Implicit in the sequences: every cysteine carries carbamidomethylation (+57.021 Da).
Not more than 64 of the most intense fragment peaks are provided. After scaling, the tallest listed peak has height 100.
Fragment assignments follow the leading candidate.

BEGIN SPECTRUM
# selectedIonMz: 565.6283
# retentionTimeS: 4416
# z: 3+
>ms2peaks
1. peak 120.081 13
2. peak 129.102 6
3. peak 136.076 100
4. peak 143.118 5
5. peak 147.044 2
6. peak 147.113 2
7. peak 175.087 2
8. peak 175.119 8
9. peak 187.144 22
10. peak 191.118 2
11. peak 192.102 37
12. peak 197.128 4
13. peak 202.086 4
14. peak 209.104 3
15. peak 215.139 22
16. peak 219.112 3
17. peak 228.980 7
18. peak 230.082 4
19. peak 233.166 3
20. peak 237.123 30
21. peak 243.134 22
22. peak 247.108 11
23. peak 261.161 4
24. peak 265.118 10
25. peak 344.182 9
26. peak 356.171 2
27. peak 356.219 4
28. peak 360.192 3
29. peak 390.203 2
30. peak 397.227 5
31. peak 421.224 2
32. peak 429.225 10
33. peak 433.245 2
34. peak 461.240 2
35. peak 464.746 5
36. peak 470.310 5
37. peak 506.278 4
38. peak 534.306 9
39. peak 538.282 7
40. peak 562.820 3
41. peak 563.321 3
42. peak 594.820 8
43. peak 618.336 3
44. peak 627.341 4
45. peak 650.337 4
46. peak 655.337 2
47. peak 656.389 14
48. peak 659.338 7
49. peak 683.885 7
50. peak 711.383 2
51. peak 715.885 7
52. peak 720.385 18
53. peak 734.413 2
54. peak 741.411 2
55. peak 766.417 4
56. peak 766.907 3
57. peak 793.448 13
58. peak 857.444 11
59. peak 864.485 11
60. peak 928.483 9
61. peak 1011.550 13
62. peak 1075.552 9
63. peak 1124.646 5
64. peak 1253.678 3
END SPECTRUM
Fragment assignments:
y1 +R: 175.119
y3 +M(ox)V: 421.224
y4 +L: 534.306
y5 +W: 720.385
y6 +H: 857.444
y6++: 429.225
y7 +A: 928.483
y7++: 464.746
y8 +F: 1075.552
y8++: 538.282
y9++ +I: 594.820
y10++ +E: 659.338
y11++ +L: 715.885
y12++ +T: 766.417
b2 +YT: 265.118
y4-CH4SO: 470.310
y5-CH4SO: 656.389
y6-CH4SO: 793.448
y6-CH4SO++: 397.227
y7-CH4SO: 864.485
y8-CH4SO: 1011.550
y8-CH4SO++: 506.278
y9-CH4SO++: 562.820
y10-CH4SO: 1253.678
y10-CH4SO++: 627.341
y10-H2O++: 650.337
y11-CH4SO++: 683.885
y12-CH4SO++: 734.413
b2-H2O: 247.108
b3-H2O: 360.192
a2: 237.123
internal TL-CO: 187.144
internal FA-CO: 191.118
internal TL-H2O: 197.128
internal AH: 209.104
internal TL: 215.139
internal FA: 219.112
internal IF-CO: 233.166
internal LE: 243.134
internal IF: 261.161
internal TLE: 344.182
internal FAH: 356.171
internal LEI: 356.219
internal EIF: 390.203
internal EIFA: 461.240
immonium F: 120.081
immonium Y: 136.076
y9-CH4SO++ M+1: 563.321
Rank 1: YTLEIFAHWLM(ox)VR
Confidence in the match: 0.99
Other possibilities: none
Chemical formula: C81H119N19O19S | Calculated monoisotopic mass: 1693.8650 Da | Precursor error: -1.2 ppm | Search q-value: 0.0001 | Observed mass: 1693.863 Da | Residues whose order the peaks leave open: M11-V12

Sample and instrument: Digestion protease: trypsin. The instrument in this experiment was Orbitrap Exploris 480; ions were fragmented by HCD.